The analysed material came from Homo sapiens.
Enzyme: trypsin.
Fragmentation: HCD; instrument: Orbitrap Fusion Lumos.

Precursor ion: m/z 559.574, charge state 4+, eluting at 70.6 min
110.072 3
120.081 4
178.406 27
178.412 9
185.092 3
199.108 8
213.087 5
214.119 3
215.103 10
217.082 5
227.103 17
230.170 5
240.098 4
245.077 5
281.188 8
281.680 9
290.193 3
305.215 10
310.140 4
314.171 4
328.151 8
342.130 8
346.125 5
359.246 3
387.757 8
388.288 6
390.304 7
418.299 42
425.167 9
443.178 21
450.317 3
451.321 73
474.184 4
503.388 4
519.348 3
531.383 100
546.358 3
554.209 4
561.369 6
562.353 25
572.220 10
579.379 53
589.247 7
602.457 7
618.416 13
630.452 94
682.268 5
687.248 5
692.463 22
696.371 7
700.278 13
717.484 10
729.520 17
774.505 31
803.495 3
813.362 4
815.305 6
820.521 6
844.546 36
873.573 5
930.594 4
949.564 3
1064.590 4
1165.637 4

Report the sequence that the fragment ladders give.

The 4+ precursor ion, m/z 559.574, has neutral mass 2234.267 Da.

Reading the y ions from the C-terminus, with water plus a proton (19.018) as the start:
y1 451.321: +432.303 = K(+304.21)
y2 579.379: +128.058 = Q
y3 692.463: +113.084 = L/I
y4 820.521: +128.058 = Q
y5 949.564: +129.043 = E
y6 1064.590: +115.026 = D
y7 1165.637: +101.047 = T
How far from the last y ion to MH+? 1069.64 = residues not identified by this step

We read the b series from the N-terminus, starting from a proton (1.007):
b1 418.299: +417.292 = L/I with the terminal +304.21
b2 531.383: +113.084 = L/I
b3 630.452: +99.069 = V
b4 729.520: +99.068 = V
b5 844.546: +115.026 = D

From b 844.546, y 1165.637 and the neutral mass: 226.10 = a gap consistent with E + P

Reading, N- to C-terminus: (tmtpro)-LLVVD<gap 226.10>TDEQLQK(tmtpro) (unresolved stretches are given as masses). Leu and Ile weigh the same, so both are written L.

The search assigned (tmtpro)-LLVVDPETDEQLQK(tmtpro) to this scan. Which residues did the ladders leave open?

226.10: PE, 226.095 by calculation
Total: 2234.266 Da calculated, 2234.267 Da from the precursor.

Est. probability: 99%
Peak assignments:
185.09 → internal-DP-CO
199.11 → internal-PE-CO
213.09 → internal-DP
215.10 → internal-VD
217.08 → internal-TD
227.10 → internal-PE
245.08 → internal-DE
281.68 → y2-NH3++
290.19 → y2++
305.22 → whole tag
310.14 → internal-PET-H2O
314.17 → internal-VVD
328.15 → internal-PET
342.13 → internal-DPE
346.13 → internal-ETD
390.30 → a1
418.30 → b1
443.18 → internal-DPET
451.32 → y1
474.18 → internal-TDEQ
503.39 → a2
531.38 → b2
561.37 → y2-H2O
562.35 → y2-NH3
572.22 → internal-PETDE
579.38 → y2
602.46 → a3
630.45 → b3
692.46 → y3
696.37 → y9++
700.28 → internal-PETDEQ
729.52 → b4
803.50 → y4-NH3
820.52 → y4
844.55 → b5
949.56 → y5
1064.59 → y6
1165.64 → y7